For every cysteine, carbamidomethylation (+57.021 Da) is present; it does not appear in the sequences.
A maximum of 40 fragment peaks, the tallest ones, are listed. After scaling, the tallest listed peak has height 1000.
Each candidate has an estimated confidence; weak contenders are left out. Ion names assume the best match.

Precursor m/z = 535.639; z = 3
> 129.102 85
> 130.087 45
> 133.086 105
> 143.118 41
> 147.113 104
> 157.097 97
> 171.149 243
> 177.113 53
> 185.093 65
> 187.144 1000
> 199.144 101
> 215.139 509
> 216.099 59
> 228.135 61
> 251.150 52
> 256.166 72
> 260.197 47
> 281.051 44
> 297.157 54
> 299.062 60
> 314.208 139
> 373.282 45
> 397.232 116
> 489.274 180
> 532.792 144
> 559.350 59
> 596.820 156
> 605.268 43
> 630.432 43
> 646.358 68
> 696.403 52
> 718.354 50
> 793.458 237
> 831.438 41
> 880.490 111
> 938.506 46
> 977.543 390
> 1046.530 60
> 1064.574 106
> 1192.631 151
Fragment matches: 129.102 (y1-H2O) | 130.087 (y1-NH3) | 147.113 (y1) | 157.097 (int(VG)) | 171.149 (int(VV-CO)) | 185.093 (int(SP)) | 187.144 (y3^2) | 199.144 (int(VV)) | 215.139 (b2) | 216.099 (int(GAS)) | 228.135 (int(VGA)) | 256.166 (int(VVG)) | 260.197 (y2) | 314.208 (b3) | 373.282 (y3) | 397.232 (y7^2) | 489.274 (y9^2) | 532.792 (y10^2) | 559.350 (y5) | 596.820 (y12^2) | 605.268 (int(PSPHAD)) | 646.358 (y13^2) | 696.403 (y6) | 793.458 (y7) | 880.490 (y8) | 977.543 (y9) | 1064.574 (y10) | 1192.631 (y12)
Putative peptide: TIVVGASPSPHADILK
Reliability: 99%
PTMs: none; Monoisotopic mass: 1603.8934 Da; Explained intensity: 87%; Cleavages seen: 12 of 15; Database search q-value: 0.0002; From protein: Lipoprotein (ANACAC_03042, B0MHT0); Residues: 30-45; Organism: Anaerostipes caccae; Order taken from the database: T1-I2, G5-A6, A12-D13

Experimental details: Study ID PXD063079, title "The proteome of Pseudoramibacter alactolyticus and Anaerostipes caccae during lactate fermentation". Species in the dataset: Anaerostipes caccae and Pseudoramibacter alactolyticus. Mid-exponential cell pellets lysed by bead beating in deoxycholate/B-PER, TCA precipitation, reduction/alkylation, trypsin digestion, C18 tip cleanup; label-free nanoLC-MS/MS on Q Exactive, C18, positive mode, Top10 DDA. Sample details: material: cells; time: mid-exponential phase. The protease here was trypsin. Acquired on Q Exactive with HCD.